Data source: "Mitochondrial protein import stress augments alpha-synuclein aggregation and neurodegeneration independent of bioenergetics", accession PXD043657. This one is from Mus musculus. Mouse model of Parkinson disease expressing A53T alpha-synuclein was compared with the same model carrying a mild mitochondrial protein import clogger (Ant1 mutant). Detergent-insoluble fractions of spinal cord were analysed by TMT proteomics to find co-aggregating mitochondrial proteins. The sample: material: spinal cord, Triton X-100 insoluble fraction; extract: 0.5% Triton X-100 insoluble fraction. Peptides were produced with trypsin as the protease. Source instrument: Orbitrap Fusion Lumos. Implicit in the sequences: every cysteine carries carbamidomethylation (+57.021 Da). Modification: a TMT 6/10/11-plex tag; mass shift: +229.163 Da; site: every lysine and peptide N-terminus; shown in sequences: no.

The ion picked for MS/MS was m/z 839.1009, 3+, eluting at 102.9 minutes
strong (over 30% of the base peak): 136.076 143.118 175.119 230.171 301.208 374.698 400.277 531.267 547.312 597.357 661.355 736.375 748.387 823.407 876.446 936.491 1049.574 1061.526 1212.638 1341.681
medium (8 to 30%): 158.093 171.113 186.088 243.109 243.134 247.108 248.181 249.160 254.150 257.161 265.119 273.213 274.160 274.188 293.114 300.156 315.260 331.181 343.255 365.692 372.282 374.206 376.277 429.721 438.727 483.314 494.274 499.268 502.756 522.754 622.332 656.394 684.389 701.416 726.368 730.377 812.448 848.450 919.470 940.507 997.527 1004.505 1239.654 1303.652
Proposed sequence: AVM[Oxidation]NSQQGIEYILSNQGYVR
Conf.: 99%
PTMs: oxidation on M3 | Chemical formula: C106[13C]4H176N29[15N]O35S | Intensity explained: 78% | Bond coverage: 18 of 19 | Order taken from the database: G17-Y18
Ions assigned: y8+ 936.491, y7+ 823.407, b2+ 400.277, intact tag 230.171, imm. Y 136.076, y1+ 175.119, b3+ 547.312, b6+ 876.446, b8+ 1061.526, b4+ 661.355, b5+ 748.387, y9+ 1049.574, internal GI-CO 143.118, y10+ 1212.638, b1+ 301.208, y11+ 1341.681, y6+ 736.375, b4-CH4SO+ 597.357, b6-CH4SO+ 812.448, b7+ 1004.505, b8-CH4SO+ 997.527, a2+ 372.282, y4+ 494.274, b3-CH4SO+ 483.314, internal QG 186.088, y2+ 274.188, internal EY-CO 265.119, b5-CH4SO+ 684.389, internal EY 293.114, b7-CH4SO+ 940.507, y2-NH3+ 257.161, internal GI 171.113, y1-NH3+ 158.093, b5-H2O+ 730.377, b10+ 1303.652, internal NQ 243.109, y5+ 622.332, a1+ 273.213, internal GIE 300.156, internal IE 243.134, y8-NH3+ 919.470, a6+ 848.450, b10-CH4SO+ 1239.654